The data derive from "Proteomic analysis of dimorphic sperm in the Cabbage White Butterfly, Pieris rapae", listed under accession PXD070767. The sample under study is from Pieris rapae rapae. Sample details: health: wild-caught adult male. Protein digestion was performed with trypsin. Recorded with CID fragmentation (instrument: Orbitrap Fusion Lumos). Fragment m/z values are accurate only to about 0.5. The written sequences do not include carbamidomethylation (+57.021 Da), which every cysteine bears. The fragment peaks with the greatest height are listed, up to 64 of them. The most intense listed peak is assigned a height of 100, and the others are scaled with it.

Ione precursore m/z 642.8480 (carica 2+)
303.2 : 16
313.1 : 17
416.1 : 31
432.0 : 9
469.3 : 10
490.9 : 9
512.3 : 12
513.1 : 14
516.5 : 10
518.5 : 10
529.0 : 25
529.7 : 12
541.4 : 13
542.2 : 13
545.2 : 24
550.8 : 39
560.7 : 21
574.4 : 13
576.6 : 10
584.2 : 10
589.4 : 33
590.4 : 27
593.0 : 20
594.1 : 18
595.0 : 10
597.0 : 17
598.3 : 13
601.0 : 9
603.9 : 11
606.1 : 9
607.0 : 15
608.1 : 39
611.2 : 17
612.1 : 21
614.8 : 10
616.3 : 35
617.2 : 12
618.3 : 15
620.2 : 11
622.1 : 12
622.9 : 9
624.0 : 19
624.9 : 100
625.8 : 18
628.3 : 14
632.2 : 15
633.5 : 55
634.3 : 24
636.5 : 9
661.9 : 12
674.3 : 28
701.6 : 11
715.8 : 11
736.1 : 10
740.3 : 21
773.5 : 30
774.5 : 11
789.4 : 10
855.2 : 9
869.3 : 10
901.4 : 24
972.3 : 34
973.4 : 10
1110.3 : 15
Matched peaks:
  303.2 y(2) +QR
  416.1 y(3) +L
  545.2 y(4) +E
  674.3 y(5) +E
  773.5 y(6) +V
  901.4 y(7) +Q
  972.3 y(8) +A
  550.8 y(9)++ +Q
  313.1 b(3) +ALQ
  512.3 b(5) +AQ
  740.3 b(7) +VE
  869.3 b(8) +E
  633.5 prec-H2O++
  774.5 y(6) isotope
  973.4 y(8) isotope
Rank 1: ALQAQVEELQR - near certain, 99%
PTMs: none | Calculated monoisotopic mass: 1283.6834 Da | Precursor error: -1.5 ppm | Explained intensity: 31% | Bonds covered: 8 of 10 | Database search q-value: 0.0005 | Order taken from the database: A1-L2, Q10-R11